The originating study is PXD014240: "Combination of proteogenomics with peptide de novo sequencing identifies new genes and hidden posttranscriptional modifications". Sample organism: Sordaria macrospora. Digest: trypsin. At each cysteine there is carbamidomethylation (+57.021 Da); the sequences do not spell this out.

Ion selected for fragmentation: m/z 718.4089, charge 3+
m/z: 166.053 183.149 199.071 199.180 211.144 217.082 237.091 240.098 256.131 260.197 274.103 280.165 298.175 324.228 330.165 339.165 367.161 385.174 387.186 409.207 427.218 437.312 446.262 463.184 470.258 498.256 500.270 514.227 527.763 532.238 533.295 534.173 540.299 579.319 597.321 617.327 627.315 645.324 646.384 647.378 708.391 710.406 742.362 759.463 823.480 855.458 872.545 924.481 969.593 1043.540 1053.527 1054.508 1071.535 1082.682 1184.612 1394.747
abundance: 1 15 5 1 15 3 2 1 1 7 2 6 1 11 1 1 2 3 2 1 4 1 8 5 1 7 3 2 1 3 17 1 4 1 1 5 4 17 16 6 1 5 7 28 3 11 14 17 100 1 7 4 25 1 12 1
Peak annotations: internal LP-CO 183.149; internal SE-H2O 199.071; internal LP 211.144; internal SE 217.082; internal PAS 256.131; y2 260.197; internal SGE 274.103; internal PLS-H2O 280.165; internal PLS 298.175; internal LPL 324.228; internal SEL 330.165; internal PASE 385.174; internal ISGE 387.186; internal SELP 427.218; internal LPLL 437.312; y4 446.262; internal PASEL 498.256; b5-H2O 514.227; b5 532.238; y5 533.295; internal PLSEL 540.299; a6 617.327; b6-H2O 627.315; b6 645.324; y6 646.384; b7 742.362; y7 759.463; b8 855.458; y8 872.545; b9-H2O 924.481; y9 969.593; a10 1043.540; b10-H2O 1053.527; b10 1071.535; y10 1082.682; b11 1184.612; b13 1394.747
Proposed peptide: FPASELPLSELPLLISGELK (0.99)
Modifications: none
Formula: C101H165N21O30
Monoisotopic mass: 2152.2031 Da
Mass error: +0.8 ppm
Share of listed intensity explained: 90%
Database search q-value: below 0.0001
Protein's organism: Sordaria macrospora
Neutral mass: 2152.205 Da